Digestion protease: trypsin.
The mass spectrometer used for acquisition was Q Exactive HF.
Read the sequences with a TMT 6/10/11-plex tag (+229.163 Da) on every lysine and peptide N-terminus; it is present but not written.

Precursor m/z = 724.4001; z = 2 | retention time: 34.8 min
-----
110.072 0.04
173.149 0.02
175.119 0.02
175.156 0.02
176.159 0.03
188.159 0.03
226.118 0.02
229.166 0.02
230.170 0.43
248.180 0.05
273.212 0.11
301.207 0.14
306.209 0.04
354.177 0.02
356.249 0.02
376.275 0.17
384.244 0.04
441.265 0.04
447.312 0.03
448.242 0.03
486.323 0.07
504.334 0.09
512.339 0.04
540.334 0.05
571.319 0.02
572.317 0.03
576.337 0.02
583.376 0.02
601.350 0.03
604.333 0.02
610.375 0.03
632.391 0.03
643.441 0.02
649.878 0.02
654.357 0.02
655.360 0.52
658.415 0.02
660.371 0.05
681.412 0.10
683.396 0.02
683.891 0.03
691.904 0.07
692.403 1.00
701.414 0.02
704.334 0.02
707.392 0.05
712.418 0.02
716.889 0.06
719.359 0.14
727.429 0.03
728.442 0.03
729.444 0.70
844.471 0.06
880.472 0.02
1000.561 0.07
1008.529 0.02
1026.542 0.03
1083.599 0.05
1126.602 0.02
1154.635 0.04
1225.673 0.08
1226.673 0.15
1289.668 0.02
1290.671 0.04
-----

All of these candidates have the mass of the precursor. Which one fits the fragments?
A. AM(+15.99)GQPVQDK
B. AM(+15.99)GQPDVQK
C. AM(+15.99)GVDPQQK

The peptide is AM(+15.99)GVDPQQK (C).

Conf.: 99%
Explained peaks:
parent-64^2: 692.40
y4: 729.44
b5-64: 655.36
whole tag: 230.17
y1: 376.28
b1: 301.21
b5: 719.36
a1: 273.21
y2: 504.33
y2-18: 486.32
y7: 1000.56
y5: 844.47
y8-64: 1083.60
b4-64: 540.33
b2-64: 384.24
b3-64: 441.27
y3: 632.39
b2: 448.24
b7-64: 880.47
y4-17: 712.42
b4: 604.33
b8-64: 1008.53
a4: 576.34
int PQQ: 354.18